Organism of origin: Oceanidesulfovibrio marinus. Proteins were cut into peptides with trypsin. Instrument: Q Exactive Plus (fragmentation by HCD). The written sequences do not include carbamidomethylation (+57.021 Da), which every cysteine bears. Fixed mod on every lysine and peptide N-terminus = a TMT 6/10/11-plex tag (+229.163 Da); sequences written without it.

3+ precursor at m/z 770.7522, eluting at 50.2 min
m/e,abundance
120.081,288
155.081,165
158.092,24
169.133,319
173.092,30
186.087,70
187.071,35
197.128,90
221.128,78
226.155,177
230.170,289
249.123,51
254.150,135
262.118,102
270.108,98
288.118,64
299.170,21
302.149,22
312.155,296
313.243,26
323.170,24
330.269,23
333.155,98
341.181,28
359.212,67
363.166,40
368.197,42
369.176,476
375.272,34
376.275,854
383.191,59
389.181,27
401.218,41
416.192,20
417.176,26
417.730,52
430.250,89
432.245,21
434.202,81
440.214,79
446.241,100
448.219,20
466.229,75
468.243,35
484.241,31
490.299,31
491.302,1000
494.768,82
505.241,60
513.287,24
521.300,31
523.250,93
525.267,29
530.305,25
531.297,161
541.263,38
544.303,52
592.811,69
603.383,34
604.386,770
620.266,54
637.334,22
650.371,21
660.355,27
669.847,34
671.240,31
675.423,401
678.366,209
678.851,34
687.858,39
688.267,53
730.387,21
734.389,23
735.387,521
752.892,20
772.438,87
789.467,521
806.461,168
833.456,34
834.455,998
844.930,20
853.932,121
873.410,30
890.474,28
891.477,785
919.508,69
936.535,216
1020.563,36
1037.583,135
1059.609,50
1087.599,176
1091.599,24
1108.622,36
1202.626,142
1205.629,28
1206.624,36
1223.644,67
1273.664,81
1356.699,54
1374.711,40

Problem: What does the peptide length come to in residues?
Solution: Residues: 18.

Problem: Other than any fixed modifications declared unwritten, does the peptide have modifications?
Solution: No, there is none to report.

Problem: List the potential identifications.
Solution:
1. EATFGVGPVDATFNAIDK 99%

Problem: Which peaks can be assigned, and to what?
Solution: 120.08 = imm(F), 155.08 = internal GP, 158.09 = internal NA-CO, 169.13 = internal PV-CO, 173.09 = internal AT, 186.09 = internal NA, 187.07 = internal DA, 197.13 = internal PV, 221.13 = internal TF-CO, 230.17 = whole tag, 249.12 = internal TF, 254.15 = internal VGP, 262.12 = internal FN, 270.11 = internal DAT-H2O, 288.12 = internal DAT, 299.17 = internal NAI, 312.16 = internal PVD, 333.16 = internal FNA, 359.21 = b1, 363.17 = internal TFN, 369.18 = internal GPVD, 376.28 = y1, 383.19 = internal PVDA, 430.25 = b2, 434.20 = internal ATFN, 446.24 = internal FNAI, 484.24 = internal PVDAT, 491.30 = y2, 513.29 = b3-H2O, 531.30 = b3, 604.39 = y3, 650.37 = a4, 660.36 = b4-H2O, 675.42 = y4, 678.37 = b4, 730.39 = y12-NH3^2+, 735.39 = b5, 772.44 = y5-NH3, 789.47 = y5, 806.46 = a6, 834.46 = b6, 890.47 = y15^2+, 891.48 = b7, 919.51 = y6-NH3, 936.54 = y6, 1020.56 = y7-NH3, 1037.58 = y7, 1059.61 = a9, 1087.60 = b9, 1091.60 = y8-NH3, 1108.62 = y8, 1202.63 = b10, 1205.63 = y9-H2O, 1206.62 = y9-NH3, 1223.64 = y9, 1273.66 = b11, 1356.70 = b12-H2O, 1374.71 = b12

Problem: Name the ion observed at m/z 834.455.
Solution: m/z 834.455 is assigned as b6, that is, the first 6 residues (EATFGV), charge 1+.